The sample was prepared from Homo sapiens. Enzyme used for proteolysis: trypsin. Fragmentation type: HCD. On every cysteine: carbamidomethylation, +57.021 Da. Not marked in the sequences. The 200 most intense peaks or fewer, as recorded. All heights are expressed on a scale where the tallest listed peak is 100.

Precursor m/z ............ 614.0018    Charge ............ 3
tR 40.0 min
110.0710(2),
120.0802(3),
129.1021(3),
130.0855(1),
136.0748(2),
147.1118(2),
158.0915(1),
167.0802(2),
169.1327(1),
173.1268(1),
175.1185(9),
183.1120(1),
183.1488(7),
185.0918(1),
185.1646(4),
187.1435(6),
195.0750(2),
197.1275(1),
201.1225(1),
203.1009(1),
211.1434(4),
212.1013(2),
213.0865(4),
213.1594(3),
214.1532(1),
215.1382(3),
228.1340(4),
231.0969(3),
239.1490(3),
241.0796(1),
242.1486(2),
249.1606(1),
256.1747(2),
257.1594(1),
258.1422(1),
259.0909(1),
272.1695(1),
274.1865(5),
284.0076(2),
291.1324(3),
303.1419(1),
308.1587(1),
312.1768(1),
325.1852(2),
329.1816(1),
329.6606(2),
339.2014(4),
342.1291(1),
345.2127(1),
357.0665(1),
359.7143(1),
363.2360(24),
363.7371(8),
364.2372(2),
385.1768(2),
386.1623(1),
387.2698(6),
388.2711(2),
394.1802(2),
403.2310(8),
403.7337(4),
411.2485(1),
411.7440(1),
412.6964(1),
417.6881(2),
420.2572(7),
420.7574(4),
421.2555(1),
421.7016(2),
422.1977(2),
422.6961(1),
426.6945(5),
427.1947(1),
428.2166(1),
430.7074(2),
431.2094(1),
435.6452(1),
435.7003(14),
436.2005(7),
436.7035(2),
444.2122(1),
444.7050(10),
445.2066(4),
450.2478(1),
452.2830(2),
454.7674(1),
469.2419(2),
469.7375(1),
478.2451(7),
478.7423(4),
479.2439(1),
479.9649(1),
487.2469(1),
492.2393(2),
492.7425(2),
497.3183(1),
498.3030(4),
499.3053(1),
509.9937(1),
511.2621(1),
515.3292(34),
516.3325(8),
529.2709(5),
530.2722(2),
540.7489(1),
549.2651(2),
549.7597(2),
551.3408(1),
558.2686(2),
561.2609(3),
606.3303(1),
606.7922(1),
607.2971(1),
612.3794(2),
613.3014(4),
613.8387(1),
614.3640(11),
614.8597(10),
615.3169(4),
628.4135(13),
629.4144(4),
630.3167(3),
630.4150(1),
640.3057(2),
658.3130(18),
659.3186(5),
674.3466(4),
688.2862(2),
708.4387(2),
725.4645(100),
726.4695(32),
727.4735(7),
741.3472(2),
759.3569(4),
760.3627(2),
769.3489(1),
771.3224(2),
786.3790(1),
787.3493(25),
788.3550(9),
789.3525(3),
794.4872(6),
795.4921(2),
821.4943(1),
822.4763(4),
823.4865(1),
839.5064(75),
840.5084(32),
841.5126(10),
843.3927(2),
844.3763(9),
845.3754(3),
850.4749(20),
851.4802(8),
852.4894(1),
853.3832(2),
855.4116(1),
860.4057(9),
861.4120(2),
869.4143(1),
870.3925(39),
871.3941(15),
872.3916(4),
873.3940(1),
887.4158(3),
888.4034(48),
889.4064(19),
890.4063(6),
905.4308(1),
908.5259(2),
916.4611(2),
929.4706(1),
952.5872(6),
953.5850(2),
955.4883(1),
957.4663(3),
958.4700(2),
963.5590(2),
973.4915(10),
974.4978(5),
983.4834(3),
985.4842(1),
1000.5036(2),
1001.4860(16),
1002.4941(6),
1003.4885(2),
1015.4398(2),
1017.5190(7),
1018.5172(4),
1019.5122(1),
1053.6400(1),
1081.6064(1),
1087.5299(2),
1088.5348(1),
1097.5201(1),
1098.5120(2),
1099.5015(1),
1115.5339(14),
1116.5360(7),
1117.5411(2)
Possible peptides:
1. VRDGTEQ(deam)TINPIQIVR, probability 99%
Chemical formula: C78H134N24O27; Calculated monoisotopic mass: 1838.9850 Da; Share of listed intensity explained: 79%; Bond coverage: 12 of 15; Organism: Homo sapiens; Order not shown by the fragments: V1-R2, D3-T5
Peak assignments:
b2-NH3^2: 120.0802
y1-NH3: 158.0915
y1: 175.1185
internal-PI-CO: 183.1488
internal-IV-CO: 185.1646
internal-TI-CO: 187.1435
internal-TI-H2O: 197.1275
internal-TE-CO: 203.1009
internal-PI: 211.1434
internal-NP: 212.1013
internal-TE-H2O: 213.0865
internal-IV: 213.1594
internal-IQ-CO: 214.1532
internal-TI: 215.1382
internal-IN: 228.1340
internal-TE: 231.0969
b2-NH3: 239.1490
internal-EQ(deam)-H2O: 241.0796
internal-IQ: 242.1486
b2: 256.1747
y2-NH3: 257.1594
internal-EQ(deam): 259.0909
y2: 274.1865
internal-INP: 325.1852
internal-TIN: 329.1816
b6^2: 329.6606
internal-PIQ: 339.2014
y6^2: 363.2360
y6^2 iso1: 363.7371
y6^2 iso2: 364.2372
b7-H2O^2: 385.1768
y3: 387.2698
y3 iso1: 388.2711
b7^2: 394.1802
y7-NH3^2: 411.7440
y7^2: 420.2572
y7^2 iso1: 420.7574
y7^2 iso2: 421.2555
b8-H2O^2: 435.7003
b8-H2O^2 iso1: 436.2005
b8-H2O^2 iso2: 436.7035
b8^2: 444.7050
b8^2 iso1: 445.2066
internal-PIQI: 452.2830
b9-H2O^2: 492.2393
b9-H2O^2 iso1: 492.7425
y4-H2O: 497.3183
y4-NH3: 498.3030
y4-NH3 iso1: 499.3053
b5-H2O: 511.2621
y4: 515.3292
y4 iso1: 516.3325
b5: 529.2709
b5 iso1: 530.2722
b10-H2O^2: 549.2651
b10-NH3^2: 549.7597
b10^2: 558.2686
b11^2: 606.7922
b11^2 iso1: 607.2971
y5: 628.4135
y5 iso1: 629.4144
a6: 630.3167
y5 iso2: 630.4150
b6-H2O: 640.3057
b6: 658.3130
b6 iso1: 659.3186
y6-NH3: 708.4387
y6: 725.4645
y6 iso1: 726.4695
y6 iso2: 727.4735
a7: 759.3569
a7 iso1: 760.3627
b7-H2O: 769.3489
b7: 787.3493
b7 iso1: 788.3550
b7 iso2: 789.3525
y7-NH3: 822.4763
y7-NH3 iso1: 823.4865
y7: 839.5064
y7 iso1: 840.5084
y7 iso2: 841.5126
a8: 860.4057
a8 iso1: 861.4120
b8-H2O: 870.3925
b8-H2O iso1: 871.3941
b8-H2O iso2: 872.3916
b8-H2O iso3: 873.3940
b8: 888.4034
b8 iso1: 889.4064
b8 iso2: 890.4063
y8: 952.5872
y8 iso1: 953.5850
a9: 973.4915
a9 iso1: 974.4978
b9-H2O: 983.4834
b9: 1001.4860
b9 iso1: 1002.4941
b9 iso2: 1003.4885
y9: 1053.6400
a10: 1087.5299
a10 iso1: 1088.5348
b10-H2O: 1097.5201
b10-NH3: 1098.5120
b10: 1115.5339
b10 iso1: 1116.5360
b10 iso2: 1117.5411